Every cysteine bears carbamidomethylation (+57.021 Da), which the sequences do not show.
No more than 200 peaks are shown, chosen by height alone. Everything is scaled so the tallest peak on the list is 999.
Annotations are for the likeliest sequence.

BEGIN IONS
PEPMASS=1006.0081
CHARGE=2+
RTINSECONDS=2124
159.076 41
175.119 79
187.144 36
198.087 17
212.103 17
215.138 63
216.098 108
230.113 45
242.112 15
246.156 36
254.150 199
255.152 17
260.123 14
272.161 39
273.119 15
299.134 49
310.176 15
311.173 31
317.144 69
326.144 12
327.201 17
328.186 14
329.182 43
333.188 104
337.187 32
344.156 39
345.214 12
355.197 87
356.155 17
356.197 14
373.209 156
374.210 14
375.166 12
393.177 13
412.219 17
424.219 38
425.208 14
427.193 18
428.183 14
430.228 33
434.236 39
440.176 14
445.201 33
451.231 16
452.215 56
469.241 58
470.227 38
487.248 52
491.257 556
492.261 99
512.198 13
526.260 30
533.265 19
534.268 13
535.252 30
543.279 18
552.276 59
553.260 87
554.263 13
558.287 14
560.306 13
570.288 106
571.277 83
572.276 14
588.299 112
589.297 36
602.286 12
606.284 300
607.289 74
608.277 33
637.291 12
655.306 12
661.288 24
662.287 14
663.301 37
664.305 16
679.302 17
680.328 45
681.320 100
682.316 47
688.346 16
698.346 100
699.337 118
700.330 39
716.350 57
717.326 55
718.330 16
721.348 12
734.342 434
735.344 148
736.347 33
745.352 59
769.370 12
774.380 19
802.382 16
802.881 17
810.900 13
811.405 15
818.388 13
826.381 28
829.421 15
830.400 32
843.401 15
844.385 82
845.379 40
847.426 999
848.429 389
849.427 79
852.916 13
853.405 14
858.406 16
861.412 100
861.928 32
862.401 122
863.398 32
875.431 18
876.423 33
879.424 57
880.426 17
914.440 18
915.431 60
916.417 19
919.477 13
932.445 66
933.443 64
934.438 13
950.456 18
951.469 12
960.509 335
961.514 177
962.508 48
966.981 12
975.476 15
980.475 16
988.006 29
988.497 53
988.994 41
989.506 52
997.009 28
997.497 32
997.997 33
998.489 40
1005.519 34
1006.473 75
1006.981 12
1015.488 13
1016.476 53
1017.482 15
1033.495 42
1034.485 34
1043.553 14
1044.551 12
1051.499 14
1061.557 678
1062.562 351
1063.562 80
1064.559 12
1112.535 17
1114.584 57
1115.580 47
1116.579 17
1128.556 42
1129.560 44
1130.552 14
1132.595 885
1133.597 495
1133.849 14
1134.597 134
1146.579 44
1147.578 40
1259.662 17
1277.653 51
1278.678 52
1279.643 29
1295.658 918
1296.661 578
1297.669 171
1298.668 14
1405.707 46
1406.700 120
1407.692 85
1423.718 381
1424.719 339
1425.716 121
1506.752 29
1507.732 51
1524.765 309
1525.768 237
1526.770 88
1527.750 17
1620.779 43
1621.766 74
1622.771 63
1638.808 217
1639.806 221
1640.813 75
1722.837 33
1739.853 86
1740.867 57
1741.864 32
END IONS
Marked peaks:
mz,ion
847.426,y8
1295.658,y12
1132.595,y11
1061.557,y10
1296.661,y12 13C
491.257,y5
1133.597,y11 13C
734.342,y7
848.429,y8 13C
1423.718,y13
1062.562,y10 13C
1424.719,y13 13C
960.509,y9
1524.765,y14
606.284,y6
1525.768,y14 13C
1639.806,y15 13C
1638.808,y15
254.150,b3-H2O
961.514,y9 13C
1297.669,y12 13C2
373.209,b4
735.344,y7 13C
1134.597,y11 13C2
862.401,b8-NH3
1425.716,y13 13C2
1406.700,y13-NH3
699.337,b7-NH3
588.299,b6
216.098,int(TN)
570.288,b6-H2O
333.188,y3
861.412,b8-H2O
698.346,b7-H2O
492.261,y5 13C
1526.770,y14 13C2
355.197,b4-H2O
1739.853,y16
1407.692,y13-NH3 13C
571.277,b6-NH3
1063.562,y10 13C2
849.427,y8 13C2
175.119,y1
1640.813,y15 13C2
607.289,y6 13C
1621.766,y15-NH3
317.144,int(TNT)
932.445,b9-H2O
933.443,b9-H2O 13C
215.138,int(TL)
1622.771,y15-NH3 13C
469.241,b5-H2O
879.424,b8
1114.584,y11-H2O
1740.867,y16 13C
716.350,b7
487.248,b5
1507.732,y14-NH3
299.134,int(TNT-H2O)
1115.580,y11-H2O 13C
230.113,int(TQ)
1146.579,b11-H2O
329.182,int(LTN)
1033.495,b10-H2O
159.076,b2
1147.578,b11-H2O 13C
344.156,int(NTQ)
434.236,y4
272.161,b3
470.227,b5-NH3
187.144,int(TL-CO)
589.297,b6 13C
246.156,y2
1034.485,b10-NH3
736.347,y7 13C2
430.228,int(TLTN)
1722.837,y16-NH3
445.201,int(TNTQ)
997.997,precursor-NH3^2 13C
1741.864,y16 13C2
997.497,precursor-NH3^2
830.400,y8-NH3
863.398,b8-NH3 13C
311.173,int(LTN-H2O)
1506.752,y14-H2O
997.009,precursor-H2O^2
950.456,b9
1116.579,y11-H2O 13C2
212.103,int(TQ-H2O)
1259.662,b12-H2O
198.087,int(TN-H2O)
255.152,b3-H2O 13C
880.426,b8 13C
811.405,y15-H2O^2 13C
829.421,y8-H2O
242.112,int(TSA-H2O)
1051.499,b10
356.197,b4-H2O 13C
1043.553,y10-H2O
572.276,b6-NH3 13C
1298.668,y12 13C3
260.123,int(TSA)
374.210,b4 13C
558.287,y11-NH3^2
934.438,b9-H2O 13C2
393.177,int(TQY)
560.306,a6
810.900,y15-H2O^2
1044.551,y10-H2O 13C
1064.559,y10 13C3
326.144,int(NTQ-H2O)
345.214,a4
375.166,int(TQY-H2O)
Call: GTLTNTQYATILQDGTSAR
Conf.: secure
Mods: none | Precursor error: -0.1 ppm | Explained intensity: 85% | Backbone bonds with an ion: 17 of 18 | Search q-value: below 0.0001 | Protein's organism: Nezara viridula | Measured neutral mass: 2010.002 Da

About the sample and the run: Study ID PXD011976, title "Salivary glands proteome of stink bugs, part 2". The sample comes from Nezara viridula. The sample: material: salivary glands; sex and stage: mature female; extract: soluble protein extract, trypsin digest. Protease for the digest: trypsin. Instrument for these spectra: Q Exactive Plus.